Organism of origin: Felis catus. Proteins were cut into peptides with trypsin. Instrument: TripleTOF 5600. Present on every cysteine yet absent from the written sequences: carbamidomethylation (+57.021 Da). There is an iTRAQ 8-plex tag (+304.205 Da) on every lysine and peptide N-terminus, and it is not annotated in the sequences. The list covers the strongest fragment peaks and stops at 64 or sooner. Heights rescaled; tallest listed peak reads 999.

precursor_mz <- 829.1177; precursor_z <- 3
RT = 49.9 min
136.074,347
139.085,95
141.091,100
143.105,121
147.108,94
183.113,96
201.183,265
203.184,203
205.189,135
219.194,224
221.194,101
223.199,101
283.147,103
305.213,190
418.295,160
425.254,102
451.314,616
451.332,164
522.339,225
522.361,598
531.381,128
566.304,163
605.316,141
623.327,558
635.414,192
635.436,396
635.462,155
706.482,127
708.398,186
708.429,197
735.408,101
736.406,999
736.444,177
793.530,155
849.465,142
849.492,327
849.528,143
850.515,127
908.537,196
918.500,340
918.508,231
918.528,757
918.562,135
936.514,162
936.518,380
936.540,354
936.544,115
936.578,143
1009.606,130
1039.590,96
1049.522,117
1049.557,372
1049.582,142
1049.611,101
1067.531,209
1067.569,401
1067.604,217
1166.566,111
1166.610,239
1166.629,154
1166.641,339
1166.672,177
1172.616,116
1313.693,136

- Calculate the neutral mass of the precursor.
  2484.331 Da = 3 × (m/z − 1.00728).

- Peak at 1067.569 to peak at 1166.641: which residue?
  The observed gap, 99.072, agrees with the residue mass of valine (V), 99.068.

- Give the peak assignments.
  m/z 136.074: imm. Y
m/z 305.213: cleaved tag
m/z 451.314: y1+
m/z 522.361: y2+
m/z 566.304: b3+
m/z 605.316: b4-H2O+
m/z 623.327: b4+
m/z 635.436: y3+
m/z 706.482: y4+
m/z 736.406: b5+
m/z 849.492: b6+
m/z 908.537: y6+
m/z 918.528: b7-H2O+
m/z 936.540: b7+
m/z 1049.557: b8-H2O+
m/z 1067.569: b8+
m/z 1166.641: b9+
m/z 1313.693: b10+

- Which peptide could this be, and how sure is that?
  1. SSSGILSMVFYTDSAIAK - near certain, 99%